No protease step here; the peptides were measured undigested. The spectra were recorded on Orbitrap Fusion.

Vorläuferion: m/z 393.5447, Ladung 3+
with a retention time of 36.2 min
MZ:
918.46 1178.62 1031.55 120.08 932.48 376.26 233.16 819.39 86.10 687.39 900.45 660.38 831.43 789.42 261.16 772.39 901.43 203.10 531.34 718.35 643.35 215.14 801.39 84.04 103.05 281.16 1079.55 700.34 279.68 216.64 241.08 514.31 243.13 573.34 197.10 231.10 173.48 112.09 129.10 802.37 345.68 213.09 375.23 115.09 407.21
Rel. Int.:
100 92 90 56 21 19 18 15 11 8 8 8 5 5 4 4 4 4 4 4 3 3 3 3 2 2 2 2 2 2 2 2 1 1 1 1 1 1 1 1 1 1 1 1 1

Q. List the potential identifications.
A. FLEEERRTV [almost certain, 99%]

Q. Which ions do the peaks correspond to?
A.
  86.10 imm L/I
  112.09 imm R-NH3
  120.08 imm F
  215.14 internal LE-CO
  233.16 a2
  243.13 internal LE
  261.16 b2
  375.23 y3
  514.31 y4-NH3
  531.34 y4
  643.35 y5-NH3
  660.38 y5
  772.39 y6-NH3
  789.42 y6
  900.45 y7-H2O
  901.43 y7-NH3
  918.46 y7
  1031.55 y8
  1178.62 precursor

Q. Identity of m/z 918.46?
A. The ion at m/z 918.46 is y7, corresponding to the last 7 residues (EEERRTV), charge 1+.

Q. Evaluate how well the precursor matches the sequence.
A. Theoretical m/z = 393.5437, thus error = +2.7 ppm.

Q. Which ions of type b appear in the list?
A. b2.

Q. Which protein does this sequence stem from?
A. Paraneoplastic antigen Ma3 (PNMA3, Q9UL41), residues 109 to 117.